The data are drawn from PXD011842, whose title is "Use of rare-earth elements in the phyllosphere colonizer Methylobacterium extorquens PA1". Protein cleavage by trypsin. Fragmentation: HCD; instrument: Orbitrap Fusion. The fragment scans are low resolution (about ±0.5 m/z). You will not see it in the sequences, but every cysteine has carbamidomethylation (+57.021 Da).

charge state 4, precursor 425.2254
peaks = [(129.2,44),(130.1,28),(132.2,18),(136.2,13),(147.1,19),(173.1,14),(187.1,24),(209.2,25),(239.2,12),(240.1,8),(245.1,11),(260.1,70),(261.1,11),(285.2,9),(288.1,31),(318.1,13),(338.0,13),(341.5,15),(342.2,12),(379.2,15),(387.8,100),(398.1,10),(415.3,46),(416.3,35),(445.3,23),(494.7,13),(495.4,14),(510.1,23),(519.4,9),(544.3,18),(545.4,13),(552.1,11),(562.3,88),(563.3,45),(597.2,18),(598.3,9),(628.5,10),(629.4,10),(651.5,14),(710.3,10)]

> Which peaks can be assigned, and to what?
[(147.1, "y1"), (519.4, "y4"), (260.1, "y4^2"), (387.8, "y6^2"), (445.3, "y7^2"), (494.7, "y8^2"), (597.2, "b5"), (710.3, "b6"), (129.2, "y1-H2O"), (598.3, "b5 13C")]

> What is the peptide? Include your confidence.
VAHECIVDVRPFQK
Certainty: 0.99
Not ruled out: none found